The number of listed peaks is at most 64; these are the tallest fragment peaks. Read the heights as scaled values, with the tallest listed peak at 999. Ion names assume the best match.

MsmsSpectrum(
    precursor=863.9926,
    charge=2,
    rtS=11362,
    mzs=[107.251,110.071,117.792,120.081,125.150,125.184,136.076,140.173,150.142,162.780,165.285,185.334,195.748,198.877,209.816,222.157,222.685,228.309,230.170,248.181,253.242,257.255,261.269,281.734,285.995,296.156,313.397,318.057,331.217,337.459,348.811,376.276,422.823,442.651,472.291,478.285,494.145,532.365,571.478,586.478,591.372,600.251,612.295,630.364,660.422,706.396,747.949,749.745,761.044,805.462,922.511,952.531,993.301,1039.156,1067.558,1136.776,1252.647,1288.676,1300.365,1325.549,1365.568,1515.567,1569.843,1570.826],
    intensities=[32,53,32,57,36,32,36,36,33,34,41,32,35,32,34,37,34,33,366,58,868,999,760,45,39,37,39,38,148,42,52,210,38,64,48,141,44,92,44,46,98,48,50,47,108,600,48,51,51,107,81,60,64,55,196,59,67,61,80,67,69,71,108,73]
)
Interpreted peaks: 376.276 [y1 +K[+229.1629]], 532.365 [y3 +GV], 660.422 [y4 +Q], 922.511 [y6 +FD], 331.217 [b1 +[+229.1629]-T], 478.285 [b2 +F], 591.372 [b3 +L], 706.396 [b4 +D], 805.462 [b5 +V], 952.531 [b6 +F], 1067.558 [b7 +D], 1252.647 [b9 +QG], 120.081 [Imm-F], 230.170 [cleaved tag]
Sequence: [+229.1629]-TFLDVFDQGVK[+229.1629] - confident
Molecular formula: C75[13C]8H129N15[15N]2O22 | Precursor error: -0.0 ppm | Share of listed intensity explained: 32% | Bond coverage: 10 of 10 | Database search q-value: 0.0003 | Protein match: EF-hand domain-containing protein (MGAL_10B082737, A0A8B6EM03) | Location: 140-150 | Protein's organism: Mytilus galloprovincialis | Order taken from the database: none

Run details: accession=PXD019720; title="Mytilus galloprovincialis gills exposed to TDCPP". Species sampled: Mytilus galloprovincialis. Recorded for this sample: run type: fraction series; material: gills; mixed conditions: control, solvent control (acetone) and TDCPP 10 µg/L at 7 and 28 days; extract: high pH reversed-phase peptide fraction; fraction: fraction 6. Proteolysis was carried out with trypsin. These spectra were measured on LTQ Orbitrap Elite.